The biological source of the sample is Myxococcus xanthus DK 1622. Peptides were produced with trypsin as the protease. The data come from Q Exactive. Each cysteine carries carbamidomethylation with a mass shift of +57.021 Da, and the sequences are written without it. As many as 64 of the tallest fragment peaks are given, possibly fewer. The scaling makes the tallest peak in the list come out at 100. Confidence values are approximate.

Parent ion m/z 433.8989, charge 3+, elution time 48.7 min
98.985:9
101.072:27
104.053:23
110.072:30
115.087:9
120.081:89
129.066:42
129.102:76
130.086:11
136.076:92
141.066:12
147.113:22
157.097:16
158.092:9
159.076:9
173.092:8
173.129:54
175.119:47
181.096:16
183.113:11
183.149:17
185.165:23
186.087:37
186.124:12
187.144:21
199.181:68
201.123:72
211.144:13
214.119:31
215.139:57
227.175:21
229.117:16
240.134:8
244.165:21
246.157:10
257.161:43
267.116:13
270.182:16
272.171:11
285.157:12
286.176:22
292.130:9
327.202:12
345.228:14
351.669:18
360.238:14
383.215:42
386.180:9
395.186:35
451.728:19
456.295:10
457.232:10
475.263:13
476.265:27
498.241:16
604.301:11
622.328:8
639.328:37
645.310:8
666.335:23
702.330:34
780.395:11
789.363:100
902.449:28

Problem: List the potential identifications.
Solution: AGGVLLSGFDHAR
Certainty: 99%

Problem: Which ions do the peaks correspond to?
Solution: y1 at 175.119, y2 at 246.157, y3 at 383.215, y4 at 498.241, y5 at 645.310, y6 at 702.330, y6++ at 351.669, y7 at 789.363, y7++ at 395.186, y8 at 902.449, y8++ at 451.728, b2 at 129.066, b3 at 186.087, b4 at 285.157, y7-H2O++ at 386.180, a2 at 101.072, a3 at 158.092, a4 at 257.161, internal GGV at 214.119, internal GVL at 270.182, internal SGF at 292.130, internal GGVL at 327.202, Imm-H at 110.072, Imm-F at 120.081

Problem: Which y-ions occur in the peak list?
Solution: y1, y2, y3, y4, y5, y6, y7 and y8.

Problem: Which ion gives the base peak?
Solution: At m/z 789.363 the ion is y7, which denotes the last 7 residues (SGFDHAR), charge 1+.